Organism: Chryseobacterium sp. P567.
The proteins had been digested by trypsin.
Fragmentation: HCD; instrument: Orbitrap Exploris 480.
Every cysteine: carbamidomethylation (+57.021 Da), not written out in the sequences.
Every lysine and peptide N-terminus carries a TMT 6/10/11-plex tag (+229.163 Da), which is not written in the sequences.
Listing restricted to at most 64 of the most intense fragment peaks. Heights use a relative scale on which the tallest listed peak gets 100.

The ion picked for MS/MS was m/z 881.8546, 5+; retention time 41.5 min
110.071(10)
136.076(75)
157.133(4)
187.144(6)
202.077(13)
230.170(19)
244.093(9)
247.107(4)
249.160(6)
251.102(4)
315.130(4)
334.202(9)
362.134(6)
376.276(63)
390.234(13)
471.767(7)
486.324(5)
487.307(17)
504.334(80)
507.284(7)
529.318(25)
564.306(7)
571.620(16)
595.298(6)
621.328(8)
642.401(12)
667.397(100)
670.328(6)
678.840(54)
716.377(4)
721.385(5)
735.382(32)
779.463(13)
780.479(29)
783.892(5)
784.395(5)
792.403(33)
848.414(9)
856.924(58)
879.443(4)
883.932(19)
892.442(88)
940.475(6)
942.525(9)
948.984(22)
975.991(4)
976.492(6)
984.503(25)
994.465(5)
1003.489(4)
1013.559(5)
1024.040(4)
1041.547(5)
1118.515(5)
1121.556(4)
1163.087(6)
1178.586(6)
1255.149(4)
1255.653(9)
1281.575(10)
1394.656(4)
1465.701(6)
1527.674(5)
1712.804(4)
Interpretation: LADIHYANNDLNEAIAIYDKNEDATDYTLYQK (very high, 99%)
Mods: only the fixed ones | Precursor mass error: -0.1 ppm | Matched intensity: 87% | Bond coverage: 20 of 31 | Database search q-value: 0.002 | Observed mass: 4404.237 Da | Order not shown by the fragments: L1-D3, Y18-D19, K20-T28
What each peak is:
  110.071 Imm-H
  136.076 Imm-Y
  230.170 intact tag
  244.093 internal-NE
  315.130 internal-NEA
  334.202 y3^2+
  376.276 y1
  390.234 b5^2+
  471.767 b6^2+
  486.324 y2-H2O
  487.307 y2-NH3
  504.334 y2
  507.284 b7^2+
  529.318 b3
  564.306 b8^2+
  621.328 b9^2+
  642.401 b4
  667.397 y3
  670.328 b10-NH3^2+
  678.840 b10^2+
  716.377 internal-DKNE
  735.382 b11^2+
  779.463 b5
  780.479 y4
  783.892 b12-NH3^2+
  784.395 b12-NH3^2+ isotope
  792.403 b12^2+
  848.414 b13-NH3^2+
  856.924 b13^2+
  883.932 b14-NH3^2+
  892.442 b14^2+
  940.475 b15-NH3^2+
  942.525 b6
  948.984 b15^2+
  975.991 b16-NH3^2+
  976.492 b16-NH3^2+ isotope
  984.503 b16^2+
  1013.559 b7
  1024.040 y13^2+
  1163.087 y15^2+
  1255.149 y17^2+
  1255.653 y17^2+ isotope